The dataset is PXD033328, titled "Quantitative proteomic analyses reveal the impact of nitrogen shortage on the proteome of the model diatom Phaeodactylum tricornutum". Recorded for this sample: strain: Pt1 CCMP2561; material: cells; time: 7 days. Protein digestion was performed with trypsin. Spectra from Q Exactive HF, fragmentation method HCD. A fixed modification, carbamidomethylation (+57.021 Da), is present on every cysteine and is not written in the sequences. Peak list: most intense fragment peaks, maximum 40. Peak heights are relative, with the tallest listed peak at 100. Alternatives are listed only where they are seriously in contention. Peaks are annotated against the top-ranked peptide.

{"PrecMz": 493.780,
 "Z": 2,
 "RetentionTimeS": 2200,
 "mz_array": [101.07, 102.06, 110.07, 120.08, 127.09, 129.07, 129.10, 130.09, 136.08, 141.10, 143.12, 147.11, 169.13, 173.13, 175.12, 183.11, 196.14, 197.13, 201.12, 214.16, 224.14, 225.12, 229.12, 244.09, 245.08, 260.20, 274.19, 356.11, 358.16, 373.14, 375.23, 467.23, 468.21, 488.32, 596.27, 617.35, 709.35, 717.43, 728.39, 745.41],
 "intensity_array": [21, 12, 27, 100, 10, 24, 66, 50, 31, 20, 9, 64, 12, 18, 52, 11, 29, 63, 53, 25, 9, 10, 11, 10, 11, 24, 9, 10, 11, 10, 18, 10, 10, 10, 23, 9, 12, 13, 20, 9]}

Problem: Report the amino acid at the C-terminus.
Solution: K, that is, lysine.

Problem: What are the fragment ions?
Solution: y1 +K = 147.11, y2 +L = 260.20, y5 +DEL = 617.35, y6 +Q = 745.41, y1-H2O = 129.10, y1-NH3 = 130.09, y6-NH3 = 728.39, b2-H2O = 224.14, b2-NH3 = 225.12, b4-H2O = 467.23, b4-NH3 = 468.21, b5-H2O = 596.27, b6-H2O = 709.35, a1 = 101.07, a2 = 214.16, internal DEL = 358.16, internal QDE = 373.14, imm. E = 102.06

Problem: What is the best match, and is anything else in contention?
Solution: QIQDELLK
Match confidence: secure

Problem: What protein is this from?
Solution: CMP/dCMP-type deaminase domain-containing protein (PHATRDRAFT_46623, B7G1W7), residues 518 to 525.

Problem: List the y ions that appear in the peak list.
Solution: y1, y2, y5 and y6.

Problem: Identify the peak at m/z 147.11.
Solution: m/z 147.11, ion y1, the last residue (K), charge 1+.